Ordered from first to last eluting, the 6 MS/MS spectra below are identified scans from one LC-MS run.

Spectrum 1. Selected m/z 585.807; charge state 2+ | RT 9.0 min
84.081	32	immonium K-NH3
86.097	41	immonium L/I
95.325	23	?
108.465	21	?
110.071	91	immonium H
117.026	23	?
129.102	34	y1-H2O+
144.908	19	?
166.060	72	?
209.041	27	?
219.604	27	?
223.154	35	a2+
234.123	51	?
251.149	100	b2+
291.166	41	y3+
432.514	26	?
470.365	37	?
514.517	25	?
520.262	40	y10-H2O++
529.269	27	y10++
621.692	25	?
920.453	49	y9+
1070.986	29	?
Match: IHTSQAIEGSK
Confidence: good
Organism: Nitrospira moscoviensis

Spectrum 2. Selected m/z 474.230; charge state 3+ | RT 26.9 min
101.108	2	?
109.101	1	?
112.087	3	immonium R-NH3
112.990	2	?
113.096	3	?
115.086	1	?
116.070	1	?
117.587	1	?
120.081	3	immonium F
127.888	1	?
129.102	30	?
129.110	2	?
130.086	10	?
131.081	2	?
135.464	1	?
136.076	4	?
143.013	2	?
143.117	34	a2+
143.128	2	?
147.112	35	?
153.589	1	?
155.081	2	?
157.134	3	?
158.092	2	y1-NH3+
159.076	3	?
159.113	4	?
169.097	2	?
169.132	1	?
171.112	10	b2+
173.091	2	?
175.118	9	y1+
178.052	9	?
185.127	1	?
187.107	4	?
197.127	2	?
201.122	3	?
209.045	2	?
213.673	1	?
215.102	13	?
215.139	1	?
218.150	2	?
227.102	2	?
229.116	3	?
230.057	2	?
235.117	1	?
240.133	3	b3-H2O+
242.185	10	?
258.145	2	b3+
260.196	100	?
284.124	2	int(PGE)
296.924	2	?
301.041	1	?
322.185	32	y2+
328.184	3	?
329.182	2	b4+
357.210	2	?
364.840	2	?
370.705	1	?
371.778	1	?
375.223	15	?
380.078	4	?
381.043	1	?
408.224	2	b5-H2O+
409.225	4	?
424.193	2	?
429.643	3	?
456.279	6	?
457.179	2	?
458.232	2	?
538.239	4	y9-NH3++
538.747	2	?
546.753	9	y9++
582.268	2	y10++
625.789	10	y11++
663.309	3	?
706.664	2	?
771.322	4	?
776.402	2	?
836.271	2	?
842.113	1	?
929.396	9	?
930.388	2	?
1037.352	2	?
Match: AVSAPGESERDFR
Confidence: good
Organism: Nitrospira moscoviensis

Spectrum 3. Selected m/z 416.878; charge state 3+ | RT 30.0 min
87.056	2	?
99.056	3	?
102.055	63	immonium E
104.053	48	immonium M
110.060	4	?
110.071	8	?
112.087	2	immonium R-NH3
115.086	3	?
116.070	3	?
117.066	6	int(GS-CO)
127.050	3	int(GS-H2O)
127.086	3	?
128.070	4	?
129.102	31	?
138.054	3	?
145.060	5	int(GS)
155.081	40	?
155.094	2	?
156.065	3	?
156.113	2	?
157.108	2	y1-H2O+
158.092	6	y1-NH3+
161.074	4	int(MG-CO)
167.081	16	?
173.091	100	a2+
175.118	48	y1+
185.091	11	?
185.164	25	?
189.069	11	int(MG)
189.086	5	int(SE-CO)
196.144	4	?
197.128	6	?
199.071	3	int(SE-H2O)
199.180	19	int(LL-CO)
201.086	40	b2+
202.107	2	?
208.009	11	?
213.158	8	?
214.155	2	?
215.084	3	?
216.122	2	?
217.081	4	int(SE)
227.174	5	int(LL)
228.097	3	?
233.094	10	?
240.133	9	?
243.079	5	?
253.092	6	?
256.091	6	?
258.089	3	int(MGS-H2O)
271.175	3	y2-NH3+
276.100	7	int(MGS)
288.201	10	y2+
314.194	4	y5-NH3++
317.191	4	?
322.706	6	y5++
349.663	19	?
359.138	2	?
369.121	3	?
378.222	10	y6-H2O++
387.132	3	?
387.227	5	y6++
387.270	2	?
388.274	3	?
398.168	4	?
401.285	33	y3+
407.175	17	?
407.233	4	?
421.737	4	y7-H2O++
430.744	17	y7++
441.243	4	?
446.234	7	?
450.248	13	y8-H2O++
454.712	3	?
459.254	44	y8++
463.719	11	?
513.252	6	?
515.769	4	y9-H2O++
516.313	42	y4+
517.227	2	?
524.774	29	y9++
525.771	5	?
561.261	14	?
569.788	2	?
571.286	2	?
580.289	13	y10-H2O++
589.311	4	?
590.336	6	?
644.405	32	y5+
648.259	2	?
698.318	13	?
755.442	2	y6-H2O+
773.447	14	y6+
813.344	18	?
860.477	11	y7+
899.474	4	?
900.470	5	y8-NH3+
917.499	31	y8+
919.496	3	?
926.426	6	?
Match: AEMGSEKDLLR
Confidence: firm
Organism: Nitrospira moscoviensis

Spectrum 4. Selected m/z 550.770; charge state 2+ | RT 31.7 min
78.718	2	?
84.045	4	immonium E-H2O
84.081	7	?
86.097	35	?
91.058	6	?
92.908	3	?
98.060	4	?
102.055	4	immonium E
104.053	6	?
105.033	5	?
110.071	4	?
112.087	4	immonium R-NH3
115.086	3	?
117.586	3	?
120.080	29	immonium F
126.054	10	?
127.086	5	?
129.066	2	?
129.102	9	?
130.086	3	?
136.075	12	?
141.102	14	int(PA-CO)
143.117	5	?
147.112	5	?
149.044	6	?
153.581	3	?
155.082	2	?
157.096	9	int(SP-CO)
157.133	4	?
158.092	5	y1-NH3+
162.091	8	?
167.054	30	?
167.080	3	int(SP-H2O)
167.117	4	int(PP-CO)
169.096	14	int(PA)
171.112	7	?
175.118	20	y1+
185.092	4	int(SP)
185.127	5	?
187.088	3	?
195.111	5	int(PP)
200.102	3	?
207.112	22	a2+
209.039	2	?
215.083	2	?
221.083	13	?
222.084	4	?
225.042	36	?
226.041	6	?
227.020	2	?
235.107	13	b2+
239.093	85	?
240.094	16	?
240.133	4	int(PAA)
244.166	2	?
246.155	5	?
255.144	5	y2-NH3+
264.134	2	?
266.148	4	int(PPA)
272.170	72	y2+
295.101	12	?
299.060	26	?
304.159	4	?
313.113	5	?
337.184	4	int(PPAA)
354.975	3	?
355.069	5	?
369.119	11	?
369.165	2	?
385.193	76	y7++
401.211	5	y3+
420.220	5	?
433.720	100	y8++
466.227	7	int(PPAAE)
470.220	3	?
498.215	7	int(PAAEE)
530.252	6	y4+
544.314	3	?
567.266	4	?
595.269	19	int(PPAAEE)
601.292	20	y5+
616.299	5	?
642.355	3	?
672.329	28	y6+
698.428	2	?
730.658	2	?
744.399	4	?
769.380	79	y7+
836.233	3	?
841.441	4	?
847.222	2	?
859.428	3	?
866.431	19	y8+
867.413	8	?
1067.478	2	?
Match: FSPPAAEEPR
Confidence: firm
Organism: Nitrospira moscoviensis

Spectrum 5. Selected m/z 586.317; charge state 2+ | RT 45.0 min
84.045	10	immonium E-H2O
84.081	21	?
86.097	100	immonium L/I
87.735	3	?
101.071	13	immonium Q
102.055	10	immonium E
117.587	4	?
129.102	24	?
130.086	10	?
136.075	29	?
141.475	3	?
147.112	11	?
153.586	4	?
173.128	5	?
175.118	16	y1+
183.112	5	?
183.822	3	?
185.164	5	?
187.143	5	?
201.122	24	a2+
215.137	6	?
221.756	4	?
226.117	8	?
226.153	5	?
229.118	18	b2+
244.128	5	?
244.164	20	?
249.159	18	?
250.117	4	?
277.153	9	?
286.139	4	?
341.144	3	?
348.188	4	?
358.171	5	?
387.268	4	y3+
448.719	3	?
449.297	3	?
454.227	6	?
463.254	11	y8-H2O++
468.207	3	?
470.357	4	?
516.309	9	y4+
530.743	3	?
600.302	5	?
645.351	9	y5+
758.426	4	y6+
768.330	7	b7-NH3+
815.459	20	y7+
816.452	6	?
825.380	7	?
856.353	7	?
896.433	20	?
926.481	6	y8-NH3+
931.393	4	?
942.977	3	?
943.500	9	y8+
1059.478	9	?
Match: VEQGLEEVIR
Confidence: firm
Organism: Nitrospira moscoviensis

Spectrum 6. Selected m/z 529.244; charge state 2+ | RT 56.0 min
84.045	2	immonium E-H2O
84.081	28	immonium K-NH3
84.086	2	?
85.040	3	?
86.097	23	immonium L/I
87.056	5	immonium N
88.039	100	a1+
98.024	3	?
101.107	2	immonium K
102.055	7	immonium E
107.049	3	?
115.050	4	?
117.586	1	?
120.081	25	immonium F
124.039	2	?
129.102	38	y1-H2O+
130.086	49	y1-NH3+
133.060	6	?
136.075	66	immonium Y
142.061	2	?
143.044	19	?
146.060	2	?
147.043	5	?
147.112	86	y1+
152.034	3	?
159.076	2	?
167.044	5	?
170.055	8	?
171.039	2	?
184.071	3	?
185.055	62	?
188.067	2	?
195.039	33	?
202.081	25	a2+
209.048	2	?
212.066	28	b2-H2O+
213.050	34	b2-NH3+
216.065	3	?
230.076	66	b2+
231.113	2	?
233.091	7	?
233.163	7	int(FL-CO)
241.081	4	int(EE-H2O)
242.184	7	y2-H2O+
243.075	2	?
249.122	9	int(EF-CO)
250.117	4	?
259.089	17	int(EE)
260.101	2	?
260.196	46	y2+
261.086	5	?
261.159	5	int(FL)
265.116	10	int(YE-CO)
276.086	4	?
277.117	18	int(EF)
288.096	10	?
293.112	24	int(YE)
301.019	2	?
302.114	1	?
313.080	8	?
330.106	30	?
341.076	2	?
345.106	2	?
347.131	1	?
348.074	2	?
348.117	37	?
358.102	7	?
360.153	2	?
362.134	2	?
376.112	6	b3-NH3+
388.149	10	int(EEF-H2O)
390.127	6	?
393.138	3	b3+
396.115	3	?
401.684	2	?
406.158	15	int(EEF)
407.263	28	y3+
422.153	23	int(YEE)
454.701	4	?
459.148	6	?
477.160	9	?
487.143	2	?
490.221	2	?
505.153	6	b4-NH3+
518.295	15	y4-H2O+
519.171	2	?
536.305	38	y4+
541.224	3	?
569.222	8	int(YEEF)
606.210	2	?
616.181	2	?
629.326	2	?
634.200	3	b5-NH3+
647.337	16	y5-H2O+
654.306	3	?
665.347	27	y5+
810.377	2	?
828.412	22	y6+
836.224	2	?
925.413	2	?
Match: DNYEEFLK
Confidence: firm
Organism: Nitrospira moscoviensis

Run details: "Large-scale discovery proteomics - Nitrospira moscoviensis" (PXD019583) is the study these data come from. In terms of species, the sample is from Nitrospira moscoviensis. Conditions of this sample: run type: fraction series; strain: M-1; genome: NZ_CP011801.1; material: cells; medium: NOB mineral salts medium with nitrite; setting: membrane bioreactor, steady state; extract: soluble protein fraction, high pH reversed-phase fractionated; fraction: high pH fraction 2. Digest: trypsin. Run on Q Exactive.